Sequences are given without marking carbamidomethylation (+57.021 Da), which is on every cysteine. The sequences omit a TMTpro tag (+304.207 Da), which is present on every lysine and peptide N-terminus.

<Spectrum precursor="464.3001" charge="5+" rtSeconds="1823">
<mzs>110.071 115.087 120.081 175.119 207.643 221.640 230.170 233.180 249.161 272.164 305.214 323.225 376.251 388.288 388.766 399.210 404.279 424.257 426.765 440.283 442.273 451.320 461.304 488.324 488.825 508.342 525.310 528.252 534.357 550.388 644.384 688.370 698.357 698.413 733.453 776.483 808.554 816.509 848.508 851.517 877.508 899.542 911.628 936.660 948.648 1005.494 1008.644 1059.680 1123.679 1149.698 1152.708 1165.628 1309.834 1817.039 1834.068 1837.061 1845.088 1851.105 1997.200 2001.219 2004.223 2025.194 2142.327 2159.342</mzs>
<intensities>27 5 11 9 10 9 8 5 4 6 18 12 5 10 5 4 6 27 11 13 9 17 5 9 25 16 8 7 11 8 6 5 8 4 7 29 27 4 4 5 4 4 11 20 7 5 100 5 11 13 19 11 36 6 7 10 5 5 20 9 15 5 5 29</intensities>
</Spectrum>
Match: RKDTKPEVK
Confidence in the match: 99%
Mods: only the fixed ones; Molecular formula: C79[13C]28H185N19[15N]8O27; Precursor error: +0.2 ppm; Matched intensity: 27%; Backbone bonds with an ion: 4 of 8; Order not shown by the fragments: R1-D3, T4-K5, P6-E7
Peak labels: {"tag ion": 305.214, "y1": 451.320, "y2": 550.388, "y4": 776.483, "b3": 1008.644, "y6": 1309.834}

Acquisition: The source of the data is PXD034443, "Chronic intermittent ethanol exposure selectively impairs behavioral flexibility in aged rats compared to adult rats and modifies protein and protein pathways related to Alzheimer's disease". Species of origin: Rattus norvegicus. Experimental condition: material: hippocampus; time: aged (70 weeks old at start); tmt mix: ethanol gavage and water gavage rats; fraction: 16. Proteins were proteolysed with trypsin. Spectrometer: Q Exactive HF.